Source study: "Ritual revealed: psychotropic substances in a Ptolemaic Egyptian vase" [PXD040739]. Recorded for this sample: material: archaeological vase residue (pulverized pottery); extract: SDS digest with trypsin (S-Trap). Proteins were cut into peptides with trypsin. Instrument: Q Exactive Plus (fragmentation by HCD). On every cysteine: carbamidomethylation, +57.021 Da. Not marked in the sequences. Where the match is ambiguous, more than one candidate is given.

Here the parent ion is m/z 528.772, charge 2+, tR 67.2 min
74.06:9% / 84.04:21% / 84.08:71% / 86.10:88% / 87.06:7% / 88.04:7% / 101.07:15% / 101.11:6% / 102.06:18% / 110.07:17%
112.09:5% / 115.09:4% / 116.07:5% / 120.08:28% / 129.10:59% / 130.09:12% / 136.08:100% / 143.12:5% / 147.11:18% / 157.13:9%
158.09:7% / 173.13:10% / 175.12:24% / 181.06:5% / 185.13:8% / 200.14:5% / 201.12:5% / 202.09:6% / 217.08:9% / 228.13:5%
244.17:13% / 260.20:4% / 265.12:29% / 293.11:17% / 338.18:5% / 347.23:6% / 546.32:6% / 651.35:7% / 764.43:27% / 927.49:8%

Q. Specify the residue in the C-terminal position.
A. K (lysine).

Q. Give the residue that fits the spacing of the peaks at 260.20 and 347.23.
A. The spacing of 87.03 matches serine (S), whose residue mass is 87.03.

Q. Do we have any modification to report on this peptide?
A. No, none.

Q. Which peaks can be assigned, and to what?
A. 147.11 y1+ +K | 260.20 y2+ +L | 347.23 y3+ +S | 546.32 y5+ +AQ | 764.43 y7+ +AF | 293.11 b2+ +YE | 129.10 y1-H2O+ | 130.09 y1-NH3+ | 265.12 a2+ | 173.13 internal SL-CO | 201.12 internal SL | 84.04 imm E-H2O | 84.08 imm K-NH3 | 86.10 imm L/I | 101.07 imm Q | 101.11 imm K | 102.06 imm E | 120.08 imm F | 136.08 imm Y

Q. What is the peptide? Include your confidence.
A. YEAFAQSLK
ID confidence: 99%

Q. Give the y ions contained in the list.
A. y1, y2, y3, y5 and y7.

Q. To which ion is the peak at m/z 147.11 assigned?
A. Ion y1+ is the peak at m/z 147.11: the last residue (K), charge 1+.

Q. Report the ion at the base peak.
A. The peak at m/z 136.08 is imm Y: the immonium ion of tyrosine.

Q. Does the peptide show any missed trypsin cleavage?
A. It has none.